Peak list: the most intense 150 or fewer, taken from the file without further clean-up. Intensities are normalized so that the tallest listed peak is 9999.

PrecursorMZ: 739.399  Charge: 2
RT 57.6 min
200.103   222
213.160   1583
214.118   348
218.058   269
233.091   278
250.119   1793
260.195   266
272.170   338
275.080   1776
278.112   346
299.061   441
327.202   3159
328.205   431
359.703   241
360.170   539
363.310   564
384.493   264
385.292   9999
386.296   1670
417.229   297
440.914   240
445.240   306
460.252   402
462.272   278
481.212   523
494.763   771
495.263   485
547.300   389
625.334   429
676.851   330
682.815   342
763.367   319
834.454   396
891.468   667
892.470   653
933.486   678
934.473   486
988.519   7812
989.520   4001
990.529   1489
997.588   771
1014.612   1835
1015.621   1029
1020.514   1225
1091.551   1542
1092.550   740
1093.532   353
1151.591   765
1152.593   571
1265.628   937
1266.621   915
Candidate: LVNYPGFNISTPR [almost certain]
Modified residues: none | Matched intensity: 45% | Backbone bonds with an ion: 7 of 12 | Organism: Homo sapiens | Measured neutral mass: 1476.783 Da | Order taken from the database: L1-V2, F7-I9, S10-T11, P12-R13
Annotation: b2 (213.160), y2 (272.170), b3 (327.202), b3 iso1 (328.205), y4 (460.252), y9++ (494.763), y9++ iso1 (495.263), y7 (834.454), y8 (891.468), y8 iso1 (892.470), y9 (988.519), y9 iso1 (989.520), y9 iso2 (990.529), y10 (1151.591), y10 iso1 (1152.593), y11 (1265.628), y11 iso1 (1266.621)

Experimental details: Organism(s): Homo sapiens. Cell lysis in GST buffer, co-immunoprecipitation (G-Sepharose or anti-HA beads), SDS-PAGE, in-gel trypsin digestion; nano Easy-nLC 1000 C18, 102-min gradient, Q Exactive DDA top 15; Mascot/Proteome Discoverer search. Sample conditions: strain: HEK293T; material: cells; genotype: HER2 overexpression. Digested with trypsin. The instrument in this experiment was Q Exactive; ions were fragmented by HCD.